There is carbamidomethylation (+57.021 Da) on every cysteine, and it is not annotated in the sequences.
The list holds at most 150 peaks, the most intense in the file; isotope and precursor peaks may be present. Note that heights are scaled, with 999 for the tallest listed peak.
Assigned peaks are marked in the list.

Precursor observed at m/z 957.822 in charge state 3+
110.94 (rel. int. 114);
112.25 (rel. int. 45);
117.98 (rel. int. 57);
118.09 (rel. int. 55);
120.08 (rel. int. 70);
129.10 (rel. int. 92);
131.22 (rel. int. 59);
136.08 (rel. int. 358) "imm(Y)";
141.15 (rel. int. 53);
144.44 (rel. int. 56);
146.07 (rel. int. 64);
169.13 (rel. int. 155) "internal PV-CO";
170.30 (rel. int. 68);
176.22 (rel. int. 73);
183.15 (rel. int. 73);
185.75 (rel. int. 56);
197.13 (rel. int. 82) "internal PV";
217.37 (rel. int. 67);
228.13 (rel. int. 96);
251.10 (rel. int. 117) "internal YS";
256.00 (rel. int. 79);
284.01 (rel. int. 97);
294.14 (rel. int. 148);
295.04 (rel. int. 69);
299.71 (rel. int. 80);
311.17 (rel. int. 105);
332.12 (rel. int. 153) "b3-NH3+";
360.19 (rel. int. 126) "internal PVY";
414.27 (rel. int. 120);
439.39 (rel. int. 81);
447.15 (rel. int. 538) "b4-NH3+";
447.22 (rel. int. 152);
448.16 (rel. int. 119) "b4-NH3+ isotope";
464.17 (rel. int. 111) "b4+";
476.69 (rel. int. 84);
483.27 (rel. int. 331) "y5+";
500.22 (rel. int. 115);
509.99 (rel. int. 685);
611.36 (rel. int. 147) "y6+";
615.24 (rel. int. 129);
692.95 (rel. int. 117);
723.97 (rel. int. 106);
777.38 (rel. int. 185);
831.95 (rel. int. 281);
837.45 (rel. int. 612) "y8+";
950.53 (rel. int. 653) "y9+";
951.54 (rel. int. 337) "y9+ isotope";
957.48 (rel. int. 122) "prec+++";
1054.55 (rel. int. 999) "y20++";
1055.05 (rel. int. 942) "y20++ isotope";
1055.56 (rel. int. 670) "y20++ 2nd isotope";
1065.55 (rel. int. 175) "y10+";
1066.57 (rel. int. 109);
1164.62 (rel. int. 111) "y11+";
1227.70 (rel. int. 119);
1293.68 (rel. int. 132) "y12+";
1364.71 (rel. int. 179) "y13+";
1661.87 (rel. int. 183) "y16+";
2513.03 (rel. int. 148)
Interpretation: QGYDVSIPVYSPLSAEVDLPEKGPGPR with an M+1 precursor (85%); or something unlisted (15%)
Calculated monoisotopic mass: 2869.4498 Da; Source protein: Exostosin-2 (EXT2, Q93063); Protein's organism: Homo sapiens; Measured neutral mass: 2870.444 Da (M+1 peak); Order not fixed by the main ion series: Q1-D4, V5-I7, P8-S11, P12-S14, P20-E21, G23-R27

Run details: Sample from Homo sapiens. The enzyme used for digestion was trypsin. The spectra were recorded with HCD fragmentation.